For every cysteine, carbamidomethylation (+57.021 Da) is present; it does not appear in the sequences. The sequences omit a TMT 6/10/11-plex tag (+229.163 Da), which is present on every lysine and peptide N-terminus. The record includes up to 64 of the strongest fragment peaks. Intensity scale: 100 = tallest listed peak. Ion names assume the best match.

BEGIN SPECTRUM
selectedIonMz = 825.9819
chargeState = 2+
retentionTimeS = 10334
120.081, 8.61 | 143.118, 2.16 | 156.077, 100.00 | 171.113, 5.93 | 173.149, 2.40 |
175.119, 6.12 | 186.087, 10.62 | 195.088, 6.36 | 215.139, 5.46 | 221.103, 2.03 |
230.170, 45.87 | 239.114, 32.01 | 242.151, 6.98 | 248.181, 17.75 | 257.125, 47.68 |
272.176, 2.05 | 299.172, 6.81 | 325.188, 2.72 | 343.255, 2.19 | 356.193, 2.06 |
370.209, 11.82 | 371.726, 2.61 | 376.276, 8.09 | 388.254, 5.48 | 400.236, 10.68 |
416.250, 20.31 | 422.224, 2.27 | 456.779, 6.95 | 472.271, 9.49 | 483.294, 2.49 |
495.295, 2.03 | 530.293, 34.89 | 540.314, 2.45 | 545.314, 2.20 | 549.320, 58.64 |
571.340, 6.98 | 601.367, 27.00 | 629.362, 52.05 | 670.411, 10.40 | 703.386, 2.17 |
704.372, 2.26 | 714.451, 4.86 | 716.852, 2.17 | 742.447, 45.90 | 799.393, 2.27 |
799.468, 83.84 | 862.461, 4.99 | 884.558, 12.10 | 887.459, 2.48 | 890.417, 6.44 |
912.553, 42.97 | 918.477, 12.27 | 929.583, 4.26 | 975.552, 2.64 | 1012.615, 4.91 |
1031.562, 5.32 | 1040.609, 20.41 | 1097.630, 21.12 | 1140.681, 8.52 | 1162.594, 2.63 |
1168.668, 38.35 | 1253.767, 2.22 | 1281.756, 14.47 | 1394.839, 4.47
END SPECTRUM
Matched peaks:
143.118  LG-CO internal
156.077  y1
171.113  LG internal
186.087  QG internal
215.139  LT internal
230.170  cleaved tag
239.114  y2-H2O
242.151  LQ internal
257.125  y2
299.172  GLQ internal
356.193  GLQG internal
370.209  y3
388.254  a1
416.250  b1
483.294  y4
530.293  b2
601.367  a3
629.362  b3
714.451  a4
742.447  b4
799.468  b5
884.558  a6
912.553  b6
1012.615  a7
1040.609  b7
1097.630  b8
1140.681  a9
1168.668  b9
1281.756  b10
1394.839  b11
Sequence: WNVLGLQGALLTH - 99%
Modified residues: only the fixed ones; Molecular formula: C74[13C]4H124N19[15N]O19; Theoretical neutral mass: 1649.9456 Da; Precursor mass error: +2.2 ppm; Intensity explained: 76%; Bonds covered: 12 of 12; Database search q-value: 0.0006; From protein: Double-stranded RNA-specific adenosine deaminase (ADAR, P55265); Peptide ends: one end was not made by the enzyme; Order not shown by the fragments: none

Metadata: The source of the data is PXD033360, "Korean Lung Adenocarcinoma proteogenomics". Sample organism: Homo sapiens. Proteolysis was carried out with trypsin. Recorded with HCD fragmentation (instrument: Q Exactive).